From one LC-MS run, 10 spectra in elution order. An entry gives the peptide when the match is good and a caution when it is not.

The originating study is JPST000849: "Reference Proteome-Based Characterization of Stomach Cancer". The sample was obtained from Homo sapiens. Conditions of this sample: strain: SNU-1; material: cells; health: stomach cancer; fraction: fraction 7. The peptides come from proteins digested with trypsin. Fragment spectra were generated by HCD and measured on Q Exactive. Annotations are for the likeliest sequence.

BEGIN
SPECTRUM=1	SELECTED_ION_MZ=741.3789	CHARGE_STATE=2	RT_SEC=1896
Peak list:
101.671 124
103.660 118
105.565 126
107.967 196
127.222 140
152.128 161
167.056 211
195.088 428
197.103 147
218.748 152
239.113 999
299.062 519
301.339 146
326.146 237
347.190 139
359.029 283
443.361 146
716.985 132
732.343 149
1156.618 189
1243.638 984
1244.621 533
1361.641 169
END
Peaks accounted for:
1156.62  y11
1243.64  y12
239.11  b2
326.15  b3
Likeliest peptide: THSTTSQAISVGMR(+6.02) (uncertain, 60%)

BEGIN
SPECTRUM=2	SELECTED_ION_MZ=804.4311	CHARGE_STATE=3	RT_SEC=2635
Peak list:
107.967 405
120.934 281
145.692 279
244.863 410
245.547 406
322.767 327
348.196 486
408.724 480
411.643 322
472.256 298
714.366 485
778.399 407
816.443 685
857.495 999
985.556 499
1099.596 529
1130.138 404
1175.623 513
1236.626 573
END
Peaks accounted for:
857.50  y8
985.56  y9
1099.60  y10
816.44  b8
408.72  b8^2
1175.62  b11
348.20  y3-17
Likeliest peptide: R(+6.02)PAGSVQNPVYHNQPLNPAPSR(+6.02) (uncertain, 60%)

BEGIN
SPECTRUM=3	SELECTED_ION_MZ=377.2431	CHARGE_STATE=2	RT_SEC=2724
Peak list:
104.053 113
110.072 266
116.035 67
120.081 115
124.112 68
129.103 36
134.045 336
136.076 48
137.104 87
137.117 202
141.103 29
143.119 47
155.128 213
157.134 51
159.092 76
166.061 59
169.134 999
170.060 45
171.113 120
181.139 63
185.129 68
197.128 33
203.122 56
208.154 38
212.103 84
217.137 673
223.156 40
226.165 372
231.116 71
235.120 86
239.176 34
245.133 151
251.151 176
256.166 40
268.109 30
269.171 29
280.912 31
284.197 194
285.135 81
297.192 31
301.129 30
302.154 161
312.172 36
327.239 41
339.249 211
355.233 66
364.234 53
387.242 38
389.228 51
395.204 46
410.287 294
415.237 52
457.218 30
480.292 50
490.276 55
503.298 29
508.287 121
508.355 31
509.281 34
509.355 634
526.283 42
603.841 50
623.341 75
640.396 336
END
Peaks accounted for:
155.13  y1
226.17  y2
339.25  y3
410.29  y4
509.36  y5
640.40  y6
245.13  b2
415.24  b4
137.12  y1-18
208.15  y2-18
217.14  a2
387.24  a4
256.17  int(ALA)
284.20  int(VAL)
302.15  int(MVA)
355.23  int(VALA)
104.05  imm. M
Likeliest peptide: LMVALAK(+8.01) (secure, 99%)
Calculated monoisotopic mass: 752.4710 Da | Bond coverage: 6 of 6

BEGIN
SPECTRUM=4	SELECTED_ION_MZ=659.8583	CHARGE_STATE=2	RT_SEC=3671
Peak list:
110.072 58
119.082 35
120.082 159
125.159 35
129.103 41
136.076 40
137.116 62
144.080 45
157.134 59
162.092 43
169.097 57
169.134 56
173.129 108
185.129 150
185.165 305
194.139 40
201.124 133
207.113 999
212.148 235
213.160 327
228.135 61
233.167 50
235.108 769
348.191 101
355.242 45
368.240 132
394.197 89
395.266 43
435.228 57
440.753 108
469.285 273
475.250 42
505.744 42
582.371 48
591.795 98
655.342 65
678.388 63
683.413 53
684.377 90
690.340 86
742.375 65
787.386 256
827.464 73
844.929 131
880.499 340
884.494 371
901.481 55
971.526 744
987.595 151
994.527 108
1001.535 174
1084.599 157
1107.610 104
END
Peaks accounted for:
212.15  y2
368.24  y4
469.29  y5
582.37  y6
683.41  y7
827.46  y9
884.49  y10
971.53  y11
1084.60  y12
235.11  b2
348.19  b3
435.23  b4
137.12  y1-18
194.14  y2-18
207.11  a2
173.13  int(IS-28)
201.12  int(IS)
120.08  imm. F
Likeliest peptide: SFISGGSTITGVGK(+8.01) (secure, 99%)
Calculated monoisotopic mass: 1317.7020 Da | Bond coverage: 9 of 13 | From protein: Hepatocyte growth factor receptor (MET, P08581) | Protein's organism: Homo sapiens

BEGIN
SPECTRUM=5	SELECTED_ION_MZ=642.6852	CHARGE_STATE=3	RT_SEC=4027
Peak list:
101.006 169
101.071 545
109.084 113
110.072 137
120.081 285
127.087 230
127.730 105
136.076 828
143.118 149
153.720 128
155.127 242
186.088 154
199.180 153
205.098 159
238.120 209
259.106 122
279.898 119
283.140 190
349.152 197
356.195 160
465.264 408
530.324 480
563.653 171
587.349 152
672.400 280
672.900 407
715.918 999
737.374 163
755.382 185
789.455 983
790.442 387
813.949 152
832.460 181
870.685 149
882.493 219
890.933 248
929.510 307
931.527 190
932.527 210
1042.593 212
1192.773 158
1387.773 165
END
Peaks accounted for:
530.32  y10^2
587.35  y11^2
672.40  y13^2
715.92  y14^2
789.46  y15^2
349.15  b3
101.07  imm. Q
120.08  imm. F
136.08  imm. Y
672.90  y13^2+i
Likeliest peptide: YGQFSGLNPGGR(+6.02)PITPPR(+6.02) (probable, 90%)
Calculated monoisotopic mass: 1925.0310 Da | Bond coverage: 5 of 17 | From protein: Serine/threonine-protein phosphatase PP1-alpha catalytic subunit (PPP1CA, P62136) | Protein's organism: Homo sapiens

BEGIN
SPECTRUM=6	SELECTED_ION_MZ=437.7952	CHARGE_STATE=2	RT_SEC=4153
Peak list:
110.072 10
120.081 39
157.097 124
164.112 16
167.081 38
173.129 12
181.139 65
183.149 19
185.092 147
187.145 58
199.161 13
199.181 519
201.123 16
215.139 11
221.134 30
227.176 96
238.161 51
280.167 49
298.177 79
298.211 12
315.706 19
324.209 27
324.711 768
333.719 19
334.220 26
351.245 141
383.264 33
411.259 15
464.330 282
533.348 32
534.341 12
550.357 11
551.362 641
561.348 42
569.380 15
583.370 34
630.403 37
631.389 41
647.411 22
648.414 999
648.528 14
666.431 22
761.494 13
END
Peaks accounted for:
181.14  y1
238.16  y2
351.25  y3
464.33  y4
551.36  y5
648.41  y6
324.71  y6^2
761.49  y7
227.18  b2
411.26  b4
164.11  y1-17
221.13  y2-17
334.22  y3-17
533.35  y5-18
630.40  y6-18
631.39  y6-17
315.71  y6-18^2
199.18  a2
383.26  a4
157.10  int(PS-28)
167.08  int(PS-18)
173.13  int(SL-28)
185.09  int(PS)
201.12  int(SL)
280.17  int(LPS-18)
298.18  int(LPS)
Likeliest peptide: LLPSLIGR(+6.02) (secure, 99%)
Calculated monoisotopic mass: 873.5743 Da | Bond coverage: 7 of 7 | From protein: Ribosomal L1 domain-containing protein 1 (RSL1D1, O76021) | Protein's organism: Homo sapiens

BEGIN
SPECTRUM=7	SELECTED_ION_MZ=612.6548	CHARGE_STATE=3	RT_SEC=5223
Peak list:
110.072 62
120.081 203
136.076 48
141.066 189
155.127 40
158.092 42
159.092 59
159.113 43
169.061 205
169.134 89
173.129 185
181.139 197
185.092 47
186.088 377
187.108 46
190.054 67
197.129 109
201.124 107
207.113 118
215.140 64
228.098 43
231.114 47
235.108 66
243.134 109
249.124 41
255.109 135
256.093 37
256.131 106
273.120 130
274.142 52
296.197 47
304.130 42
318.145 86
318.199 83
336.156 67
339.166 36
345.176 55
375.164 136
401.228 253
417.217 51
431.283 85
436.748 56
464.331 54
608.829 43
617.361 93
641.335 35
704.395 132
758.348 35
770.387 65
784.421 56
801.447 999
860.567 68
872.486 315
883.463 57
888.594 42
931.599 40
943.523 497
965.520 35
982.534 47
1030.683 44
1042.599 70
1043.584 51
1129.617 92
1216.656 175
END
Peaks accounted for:
181.14  y1
318.20  y2
431.28  y3
617.36  y4
704.40  y5
801.45  y6
401.23  y6^2
872.49  y7
436.75  y7^2
943.52  y8
1042.60  y9
1129.62  y10
1216.66  y11
608.83  y11^2
186.09  b2
273.12  b3
784.42  y6-17
169.06  b2-17
255.11  b3-18
256.09  b3-17
158.09  a2
159.11  int(VS-28)
173.13  int(TV-28)
185.09  int(PS)
187.11  int(VS)
201.12  int(TV)
207.11  int(SF-28)
231.11  int(FT-18)
235.11  int(SF)
249.12  int(FT)
256.13  int(APS)
274.14  int(VSS)
318.15  int(SFT-18)
336.16  int(SFT)
345.18  int(SSVA)
110.07  imm. H
120.08  imm. F
159.09  imm. W
Likeliest peptide: ANSFTVSSVAAPSWLHR(+6.02) (secure, 99%)
Calculated monoisotopic mass: 1834.9422 Da | Bond coverage: 13 of 16 | From protein: Vigilin (HDLBP, Q00341) | Protein's organism: Homo sapiens

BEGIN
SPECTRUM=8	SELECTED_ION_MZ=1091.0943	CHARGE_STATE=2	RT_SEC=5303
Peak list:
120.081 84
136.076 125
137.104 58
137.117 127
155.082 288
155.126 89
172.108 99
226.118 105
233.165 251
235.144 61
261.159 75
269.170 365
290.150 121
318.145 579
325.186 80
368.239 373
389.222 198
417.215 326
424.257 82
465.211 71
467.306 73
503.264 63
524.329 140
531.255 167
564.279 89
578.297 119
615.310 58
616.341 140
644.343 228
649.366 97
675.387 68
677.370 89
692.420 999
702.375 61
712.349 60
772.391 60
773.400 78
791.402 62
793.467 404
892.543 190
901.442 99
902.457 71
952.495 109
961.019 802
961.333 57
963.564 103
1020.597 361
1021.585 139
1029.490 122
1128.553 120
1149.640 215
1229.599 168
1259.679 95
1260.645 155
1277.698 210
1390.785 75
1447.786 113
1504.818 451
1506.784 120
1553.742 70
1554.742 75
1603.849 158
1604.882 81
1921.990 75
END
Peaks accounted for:
155.13  y1
269.17  y2
368.24  y3
467.31  y4
524.33  y5
692.42  y7
793.47  y8
892.54  y9
963.56  y10
1020.60  y11
1149.64  y12
1277.70  y13
1390.79  y14
1447.79  y15
1504.82  y16
961.02  y20^2
261.16  b2
578.30  b5
677.37  b6
791.40  b8
137.12  y1-18
675.39  y7-17
1259.68  y13-18
1260.65  y13-17
952.50  y20-17^2
773.40  b8-18
233.17  a2
155.08  int(PG)
226.12  int(PAG)
318.15  int(PGY)
325.19  int(PAGV)
417.22  int(PGYV)
424.26  int(PAGVV)
531.26  int(PGYVGG)
120.08  imm. F
136.08  imm. Y
Likeliest peptide: FLPGYVGGIQEGAVTPAGVVNK(+8.01) (secure, 99%)
Calculated monoisotopic mass: 2180.1721 Da | Bond coverage: 17 of 21 | From protein: 7-dehydrocholesterol reductase (DHCR7, Q9UBM7) | Protein's organism: Homo sapiens

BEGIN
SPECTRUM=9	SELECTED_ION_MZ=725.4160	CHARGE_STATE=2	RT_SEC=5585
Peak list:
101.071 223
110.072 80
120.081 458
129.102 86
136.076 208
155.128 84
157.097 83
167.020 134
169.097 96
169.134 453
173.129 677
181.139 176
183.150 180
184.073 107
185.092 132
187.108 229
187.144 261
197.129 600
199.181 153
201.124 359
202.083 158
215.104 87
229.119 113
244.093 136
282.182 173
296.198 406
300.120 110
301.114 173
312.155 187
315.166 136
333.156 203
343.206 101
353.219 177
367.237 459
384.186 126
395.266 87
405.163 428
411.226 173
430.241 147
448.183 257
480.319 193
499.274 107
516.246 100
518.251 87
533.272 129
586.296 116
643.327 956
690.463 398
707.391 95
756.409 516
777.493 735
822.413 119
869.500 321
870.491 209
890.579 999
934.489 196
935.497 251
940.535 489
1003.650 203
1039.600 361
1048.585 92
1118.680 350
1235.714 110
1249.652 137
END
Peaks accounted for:
181.14  y1
499.27  y5
586.30  y6
643.33  y7
756.41  y8
869.50  y9
940.54  y10
1039.60  y11
1235.71  y13
215.10  b2
312.16  b3
411.23  b4
187.11  a2
184.07  int(GSG-18)
202.08  int(GSG)
296.20  int(VPV)
315.17  int(LGSG)
367.24  int(PVVA)
395.27  int(VPVV)
480.32  int(PVVAI)
120.08  imm. F
Likeliest peptide: DVPVVAILGSGGGFR(+6.02) (secure, 99%)
Calculated monoisotopic mass: 1448.8083 Da | Bond coverage: 10 of 14 | From protein: Cytosolic phospholipase A2 (PLA2G4A, P47712) | Protein's organism: Homo sapiens

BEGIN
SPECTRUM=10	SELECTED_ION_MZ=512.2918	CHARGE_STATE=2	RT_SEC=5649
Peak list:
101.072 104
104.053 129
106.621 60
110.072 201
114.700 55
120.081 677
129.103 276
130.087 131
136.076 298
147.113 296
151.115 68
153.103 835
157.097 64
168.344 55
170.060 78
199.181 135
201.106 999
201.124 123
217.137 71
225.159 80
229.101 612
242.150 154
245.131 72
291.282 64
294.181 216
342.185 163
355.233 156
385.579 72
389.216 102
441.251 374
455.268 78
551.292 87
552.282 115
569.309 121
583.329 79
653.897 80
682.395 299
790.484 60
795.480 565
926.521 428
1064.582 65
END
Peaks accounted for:
147.11  y1
294.18  y2
441.25  y3
569.31  y4
682.40  y5
795.48  y6
926.52  y7
229.10  b2
342.19  b3
455.27  b4
583.33  b5
129.10  y1-18
130.09  y1-17
552.28  y4-17
201.11  a2
217.14  int(ML-28)
242.15  int(LQ)
245.13  int(ML)
355.23  int(LLQ)
389.22  int(LQF)
101.07  imm. Q
104.05  imm. M
120.08  imm. F
Likeliest peptide: PMLLQFFK (probable, 90%)
Calculated monoisotopic mass: 1022.5623 Da | Bond coverage: 7 of 7 | From protein: Ubiquitin carboxyl-terminal hydrolase 7 (USP7, Q93009) | Protein's organism: Homo sapiens